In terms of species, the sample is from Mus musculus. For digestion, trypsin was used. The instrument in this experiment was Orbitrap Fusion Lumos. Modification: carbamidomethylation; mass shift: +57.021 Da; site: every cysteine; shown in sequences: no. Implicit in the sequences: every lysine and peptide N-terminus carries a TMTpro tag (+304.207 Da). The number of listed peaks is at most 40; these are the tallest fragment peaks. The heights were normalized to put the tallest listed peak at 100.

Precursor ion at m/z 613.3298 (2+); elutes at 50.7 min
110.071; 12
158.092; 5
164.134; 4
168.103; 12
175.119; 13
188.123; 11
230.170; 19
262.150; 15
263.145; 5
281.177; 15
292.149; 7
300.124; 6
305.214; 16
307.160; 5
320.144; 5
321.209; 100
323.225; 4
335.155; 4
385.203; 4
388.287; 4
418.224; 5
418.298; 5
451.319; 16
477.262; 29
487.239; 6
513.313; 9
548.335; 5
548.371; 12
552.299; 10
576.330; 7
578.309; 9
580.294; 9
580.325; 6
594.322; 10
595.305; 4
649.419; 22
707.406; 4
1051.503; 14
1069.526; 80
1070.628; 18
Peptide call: MSALQESR, 90%
Modified residues: only the fixed ones | Molecular formula: C44[13C]7H89N13[15N]2O17S | Monoisotopic mass: 1224.6457 Da | Intensity explained: 12% | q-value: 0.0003 | Measured neutral mass: 1224.645 Da
Interpreted peaks:
305.214 → tag ion
262.150 → y2
175.119 → y1
594.322 → b3
158.092 → y1-NH3
707.406 → b4